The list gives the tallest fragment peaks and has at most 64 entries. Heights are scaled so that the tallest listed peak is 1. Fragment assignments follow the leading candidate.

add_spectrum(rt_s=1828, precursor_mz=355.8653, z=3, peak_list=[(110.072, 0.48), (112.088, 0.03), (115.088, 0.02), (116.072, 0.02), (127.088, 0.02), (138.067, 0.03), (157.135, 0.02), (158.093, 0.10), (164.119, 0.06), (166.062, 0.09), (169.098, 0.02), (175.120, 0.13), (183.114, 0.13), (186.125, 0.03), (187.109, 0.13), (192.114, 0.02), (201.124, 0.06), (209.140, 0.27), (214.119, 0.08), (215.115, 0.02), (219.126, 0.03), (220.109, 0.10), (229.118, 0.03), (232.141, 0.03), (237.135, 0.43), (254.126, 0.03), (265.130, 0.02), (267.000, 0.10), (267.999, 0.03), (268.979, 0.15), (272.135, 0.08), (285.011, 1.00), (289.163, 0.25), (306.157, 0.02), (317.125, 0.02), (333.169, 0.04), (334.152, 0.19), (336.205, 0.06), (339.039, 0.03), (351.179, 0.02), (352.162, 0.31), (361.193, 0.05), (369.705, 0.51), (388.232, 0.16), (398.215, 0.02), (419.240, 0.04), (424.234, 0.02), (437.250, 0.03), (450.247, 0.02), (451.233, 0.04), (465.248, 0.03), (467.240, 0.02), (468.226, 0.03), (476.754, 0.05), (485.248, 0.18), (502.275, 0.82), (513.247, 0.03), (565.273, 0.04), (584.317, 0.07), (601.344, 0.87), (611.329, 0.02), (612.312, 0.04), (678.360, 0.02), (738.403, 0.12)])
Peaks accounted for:
imm H: 110.072
imm R-NH3: 112.088
y1-NH3: 158.093
y1: 175.120
VN-CO internal: 186.125
a2: 201.124
VH-CO internal: 209.140
VN internal: 214.119
y2-NH3: 215.115
b2: 229.118
y2: 232.141
VH internal: 237.135
y3-NH3: 272.135
y3: 289.163
VHV internal: 336.205
HVN internal: 351.179
DVH internal: 352.162
y7-NH3^2: 361.193
y7^2: 369.705
y4: 388.232
y8^2: 419.240
a4: 437.250
VHVN internal: 450.247
DVHV internal: 451.233
b4: 465.248
y9^2: 476.754
y5-NH3: 485.248
y5: 502.275
y6-NH3: 584.317
y6: 601.344
b6: 678.360
y7: 738.403
Sequence: LDVHVNVGGR
How sure: secure, 99%
Elemental formula: C45H76N16O14
Precursor mass error: +1.3 ppm
Species: Homo sapiens
Neutral mass: 1064.574 Da

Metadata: Material from Homo sapiens was analysed. For these spectra the fragmentation method was HCD.